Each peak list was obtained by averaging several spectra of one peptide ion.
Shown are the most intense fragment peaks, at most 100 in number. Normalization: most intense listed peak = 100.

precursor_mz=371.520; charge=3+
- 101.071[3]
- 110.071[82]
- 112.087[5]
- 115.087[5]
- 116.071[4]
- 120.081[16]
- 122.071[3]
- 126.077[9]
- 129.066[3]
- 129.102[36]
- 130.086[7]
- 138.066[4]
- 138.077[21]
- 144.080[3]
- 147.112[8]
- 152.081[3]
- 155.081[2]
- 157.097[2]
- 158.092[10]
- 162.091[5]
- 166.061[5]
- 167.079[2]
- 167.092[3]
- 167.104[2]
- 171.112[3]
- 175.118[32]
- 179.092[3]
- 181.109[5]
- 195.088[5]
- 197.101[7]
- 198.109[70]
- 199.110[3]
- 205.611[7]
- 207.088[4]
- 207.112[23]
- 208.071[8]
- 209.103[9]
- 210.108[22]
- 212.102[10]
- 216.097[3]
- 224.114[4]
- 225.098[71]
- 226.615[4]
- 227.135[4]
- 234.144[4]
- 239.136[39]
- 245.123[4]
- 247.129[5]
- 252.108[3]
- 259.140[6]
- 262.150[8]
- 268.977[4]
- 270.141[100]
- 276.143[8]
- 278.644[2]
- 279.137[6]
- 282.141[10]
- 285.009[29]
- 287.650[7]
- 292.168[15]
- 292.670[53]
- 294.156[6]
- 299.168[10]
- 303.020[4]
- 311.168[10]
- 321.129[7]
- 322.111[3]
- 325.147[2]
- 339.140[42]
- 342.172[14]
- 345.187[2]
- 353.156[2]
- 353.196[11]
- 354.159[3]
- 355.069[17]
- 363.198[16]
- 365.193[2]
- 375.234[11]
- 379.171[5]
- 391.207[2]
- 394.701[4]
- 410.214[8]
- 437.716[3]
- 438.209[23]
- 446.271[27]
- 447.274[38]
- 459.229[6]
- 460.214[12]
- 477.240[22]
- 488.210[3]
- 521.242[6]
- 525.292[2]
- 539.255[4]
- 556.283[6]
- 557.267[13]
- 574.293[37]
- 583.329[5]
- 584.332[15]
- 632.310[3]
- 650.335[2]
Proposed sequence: SHNVTPNTSR, probability 0.99
Source protein: Low-affinity putrescine importer PlaP (plaP, P0AA47) | Protein positions: 2-11 | Organism: Escherichia coli
Peak annotations: y1 +R at 175.118; y2 +S at 262.150; y3 +T at 363.198; y4 +N at 477.240; y5 +P at 574.293; y5²⁺ at 287.650; b2 +SH at 225.098; b3 +N at 339.140; b4 +V at 438.209; b5 +T at 539.255; y1-NH3 at 158.092; y2-NH3 at 245.123; y3-H2O at 345.187; y4-H2O at 459.229; y4-NH3 at 460.214; y5-H2O at 556.283; y5-NH3 at 557.267; y5-H2O²⁺ at 278.644; y5-NH3²⁺ at 279.137; b2-H2O at 207.088; b3-H2O at 321.129; b3-NH3 at 322.111; b5-H2O at 521.242; a2 at 197.101; a4 at 410.214; int(TP-CO) at 171.112; int(TP) at 199.110; int(PN) at 212.102; int(NT) at 216.097; int(HN-CO) at 224.114; int(HN) at 252.108; Imm-H at 110.071; Imm-R-NH3 at 112.087

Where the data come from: The material is from Escherichia coli. Fragmentation: HCD.